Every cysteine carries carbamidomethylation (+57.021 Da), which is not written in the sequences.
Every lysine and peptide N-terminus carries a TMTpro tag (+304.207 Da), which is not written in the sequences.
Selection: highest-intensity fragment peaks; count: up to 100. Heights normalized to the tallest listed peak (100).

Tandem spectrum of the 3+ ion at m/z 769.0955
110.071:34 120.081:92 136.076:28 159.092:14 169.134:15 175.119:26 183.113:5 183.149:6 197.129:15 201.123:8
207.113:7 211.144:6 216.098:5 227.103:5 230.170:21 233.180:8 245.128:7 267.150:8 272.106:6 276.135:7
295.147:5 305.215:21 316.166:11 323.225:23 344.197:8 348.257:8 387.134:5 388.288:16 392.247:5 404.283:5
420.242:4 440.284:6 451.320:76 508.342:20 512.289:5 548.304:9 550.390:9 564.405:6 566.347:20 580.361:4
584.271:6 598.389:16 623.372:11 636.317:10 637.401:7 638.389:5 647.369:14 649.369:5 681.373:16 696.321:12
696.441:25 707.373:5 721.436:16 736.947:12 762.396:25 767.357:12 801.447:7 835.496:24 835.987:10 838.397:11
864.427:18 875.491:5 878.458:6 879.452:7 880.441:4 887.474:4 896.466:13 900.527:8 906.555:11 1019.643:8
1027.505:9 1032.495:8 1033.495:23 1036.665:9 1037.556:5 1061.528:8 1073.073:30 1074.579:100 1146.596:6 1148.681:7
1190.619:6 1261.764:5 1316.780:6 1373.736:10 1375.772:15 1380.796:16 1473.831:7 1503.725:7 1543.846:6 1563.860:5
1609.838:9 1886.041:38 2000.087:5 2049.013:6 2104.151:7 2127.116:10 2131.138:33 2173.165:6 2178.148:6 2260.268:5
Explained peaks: 175.119 = y1 | 696.441 = y6 | 1036.665 = y9 | 721.436 = y12++ | 1886.041 = y16 | 420.242 = b1 | 636.317 = b3 | 864.427 = b5 | 1609.838 = b11 | 906.555 = y8-NH3 | 1019.643 = y9-NH3 | 1148.681 = y10-NH3 | 1261.764 = y11-NH3 | 392.247 = a1 | 136.076 = Y immonium | 305.215 = cleaved tag
Peptide matches:
* DTDVEYLEIARPPLTLR (90%)
Molecular formula: C97[13C]7H170N24[15N]2O32
Calculated monoisotopic mass: 2304.2650 Da
Precursor mass error: -0.1 ppm
Share of listed intensity explained: 18%
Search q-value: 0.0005
Species: Rattus norvegicus
Observed mass: 2304.265 Da
Order not fixed by the main ion series: T2-D3, V4-E5, Y6-E8, I9-R11, P12-L16

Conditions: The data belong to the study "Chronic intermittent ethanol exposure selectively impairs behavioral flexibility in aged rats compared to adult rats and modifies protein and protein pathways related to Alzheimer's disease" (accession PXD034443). Sample species: Rattus norvegicus. Sample details: material: hippocampus; time: young adult (8 weeks old at start); tmt mix: ethanol gavage and water gavage rats; fraction: 23. Cleaved with trypsin. Mass spectrometer used: Q Exactive HF.